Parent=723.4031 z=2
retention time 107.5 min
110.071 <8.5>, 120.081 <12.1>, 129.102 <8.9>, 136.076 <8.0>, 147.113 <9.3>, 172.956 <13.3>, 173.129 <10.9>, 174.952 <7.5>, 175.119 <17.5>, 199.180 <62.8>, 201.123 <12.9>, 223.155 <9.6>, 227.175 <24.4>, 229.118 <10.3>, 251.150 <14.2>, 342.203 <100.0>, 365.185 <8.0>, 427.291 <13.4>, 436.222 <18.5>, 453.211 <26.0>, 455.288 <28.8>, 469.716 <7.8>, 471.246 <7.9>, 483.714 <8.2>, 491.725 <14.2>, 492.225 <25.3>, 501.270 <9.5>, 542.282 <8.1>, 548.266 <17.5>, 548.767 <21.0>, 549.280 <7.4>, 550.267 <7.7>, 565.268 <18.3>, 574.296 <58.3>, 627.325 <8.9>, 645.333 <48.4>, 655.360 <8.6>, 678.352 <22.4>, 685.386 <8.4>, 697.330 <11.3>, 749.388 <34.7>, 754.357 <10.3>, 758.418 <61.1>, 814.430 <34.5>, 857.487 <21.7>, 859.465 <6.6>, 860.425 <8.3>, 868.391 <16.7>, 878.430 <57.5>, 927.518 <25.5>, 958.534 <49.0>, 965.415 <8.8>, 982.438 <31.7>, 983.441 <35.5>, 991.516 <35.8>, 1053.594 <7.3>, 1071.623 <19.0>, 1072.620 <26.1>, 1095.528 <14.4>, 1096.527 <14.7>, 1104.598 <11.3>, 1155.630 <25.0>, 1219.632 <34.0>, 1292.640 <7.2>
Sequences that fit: {"IIDLLEALEAM[Oxidation]AK": "99%"}
Calculated monoisotopic mass: 1444.7847 Da
Explained intensity: 46%
Backbone bonds with an ion: 10 of 12
Taxon: Pisum sativum
Neutral mass: 1444.792 Da
Peak assignments: 129.102 y1-H2O, 147.113 y1, 199.180 a2, 201.123 y2-NH3, 227.175 b2, 342.203 b3, 365.185 y3, 427.291 a4, 436.222 y4, 455.288 b4, 471.246 int. DLLE, 501.270 y5-CH4SO, 565.268 y5, 678.352 y6, 685.386 y7-CH4SO, 749.388 y7, 814.430 y8-CH4SO, 860.425 y8-H2O, 878.430 y8, 927.518 y9-CH4SO, 991.516 y9, 1104.598 y10, 1155.630 y11-CH4SO, 1219.632 y11
Probable second peptide in the scan: HLSDPFGNNLLTVIAGNVER, 3+, precursor 722.72. Ions: 175.119 y1, 251.150 b2, 453.211 b4, 550.267 b5, 574.296 y5, 645.333 y6, 697.330 b6, 754.357 b7, 758.418 y7, 857.487 y8, 868.391 b8, 958.534 y9, 982.438 b9, 1071.623 y10, 1095.528 b10

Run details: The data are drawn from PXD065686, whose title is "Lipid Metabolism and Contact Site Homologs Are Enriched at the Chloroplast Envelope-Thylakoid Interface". The sample is from Lathyrus oleraceus. Sample conditions: material: chloroplast membrane fraction; extract: sucrose gradient membrane fraction, in-gel tryptic digest. The digestion used trypsin. Instrument: Orbitrap Eclipse.